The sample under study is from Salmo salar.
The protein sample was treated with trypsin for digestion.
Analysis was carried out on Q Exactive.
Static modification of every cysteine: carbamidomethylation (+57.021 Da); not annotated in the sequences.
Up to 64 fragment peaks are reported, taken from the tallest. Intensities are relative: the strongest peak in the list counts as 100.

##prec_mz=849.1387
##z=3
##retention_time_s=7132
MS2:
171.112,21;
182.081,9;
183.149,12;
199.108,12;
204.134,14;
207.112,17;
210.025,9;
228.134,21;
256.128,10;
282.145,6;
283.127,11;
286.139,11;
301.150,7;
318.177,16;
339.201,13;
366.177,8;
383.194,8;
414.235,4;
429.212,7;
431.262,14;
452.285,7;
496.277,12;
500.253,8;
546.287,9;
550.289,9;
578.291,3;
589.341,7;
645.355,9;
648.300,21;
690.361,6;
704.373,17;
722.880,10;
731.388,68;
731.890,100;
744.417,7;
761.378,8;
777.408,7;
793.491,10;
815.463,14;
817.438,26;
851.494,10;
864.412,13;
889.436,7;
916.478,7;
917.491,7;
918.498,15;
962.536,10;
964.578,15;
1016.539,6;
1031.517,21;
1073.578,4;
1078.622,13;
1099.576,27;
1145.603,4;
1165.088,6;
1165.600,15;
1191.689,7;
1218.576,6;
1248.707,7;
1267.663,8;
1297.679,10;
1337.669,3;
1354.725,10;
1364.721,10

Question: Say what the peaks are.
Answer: y1 +Y = 182.08 | y2 +T = 283.13 | y5 +HDL = 648.30 | y6 +I = 761.38 | y7 +Q = 889.44 | y9 +PI = 1099.58 | y9^2 = 550.29 | y11 +PT = 1297.68 | b2 +IG = 171.11 | b3 +D = 286.14 | b4 +P = 383.19 | b5 +I = 496.28 | b8 +KIN = 851.49 | b9 +L = 964.58 | b10 +N = 1078.62 | b11 +L = 1191.69 | b12 +G = 1248.71 | y12-NH3 = 1337.67 | y19-NH3^2 = 1073.58 | internal GPT = 256.13 | internal PIQ = 339.20 | internal IHD = 366.18 | internal PIQI = 452.29 | internal PIQIH = 589.34 | internal PIQIHD = 704.37

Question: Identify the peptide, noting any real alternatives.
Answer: IGDPIKINLNLGPTPIQIHDLTY
How sure: 0.99

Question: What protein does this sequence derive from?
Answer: Complement C3 (LOC106595495, A0A1S3QRL5), residues 477 to 499 (not unique: other genes encoding it, 3).